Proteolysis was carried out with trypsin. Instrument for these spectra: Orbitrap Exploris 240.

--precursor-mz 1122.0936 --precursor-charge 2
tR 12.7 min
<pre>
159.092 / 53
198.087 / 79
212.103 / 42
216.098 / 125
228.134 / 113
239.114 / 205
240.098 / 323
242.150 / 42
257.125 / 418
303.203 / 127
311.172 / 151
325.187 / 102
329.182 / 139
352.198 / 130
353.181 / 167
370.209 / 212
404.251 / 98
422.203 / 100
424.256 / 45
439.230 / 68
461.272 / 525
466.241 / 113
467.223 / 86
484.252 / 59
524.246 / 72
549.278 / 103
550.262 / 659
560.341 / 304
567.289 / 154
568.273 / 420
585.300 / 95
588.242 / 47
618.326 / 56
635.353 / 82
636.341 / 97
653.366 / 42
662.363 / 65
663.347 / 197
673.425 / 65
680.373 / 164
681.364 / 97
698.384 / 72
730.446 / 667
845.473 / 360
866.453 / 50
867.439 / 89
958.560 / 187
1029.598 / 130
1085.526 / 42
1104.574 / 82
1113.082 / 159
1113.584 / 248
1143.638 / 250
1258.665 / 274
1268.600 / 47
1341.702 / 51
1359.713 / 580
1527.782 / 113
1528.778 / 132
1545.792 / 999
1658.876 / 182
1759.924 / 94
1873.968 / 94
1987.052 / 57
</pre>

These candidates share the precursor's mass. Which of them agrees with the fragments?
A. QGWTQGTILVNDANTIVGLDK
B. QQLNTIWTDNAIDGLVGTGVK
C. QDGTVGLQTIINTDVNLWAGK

B; QQLNTIWTDNAIDGLVGTGVK.

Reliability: 0.99
Fragment assignments:
y3: 303.203
y4: 404.251
y5: 461.272
y6: 560.341
y7: 673.425
y8: 730.446
y9: 845.473
y10: 958.560
y11: 1029.598
y12: 1143.638
y13: 1258.665
y14: 1359.713
y15: 1545.792
y16: 1658.876
y17: 1759.924
y18: 1873.968
y19: 1987.052
b2: 257.125
b3: 370.209
b4: 484.252
b5: 585.300
b6: 698.384
y14-H2O: 1341.702
y15-H2O: 1527.782
y15-NH3: 1528.778
b2-H2O: 239.114
b2-NH3: 240.098
b3-H2O: 352.198
b3-NH3: 353.181
b4-H2O: 466.241
b4-NH3: 467.223
b5-H2O: 567.289
b5-NH3: 568.273
b6-H2O: 680.373
b6-NH3: 681.364
b7-H2O: 866.453
b7-NH3: 867.439
b11-NH3: 1268.600
parent-H2O++: 1113.082
parent-NH3++: 1113.584
internal-NT-H2O: 198.087
internal-NT: 216.098
internal-LN: 228.134
internal-QL: 242.150
internal-LNT-H2O: 311.172
internal-LNT: 329.182
immonium W: 159.092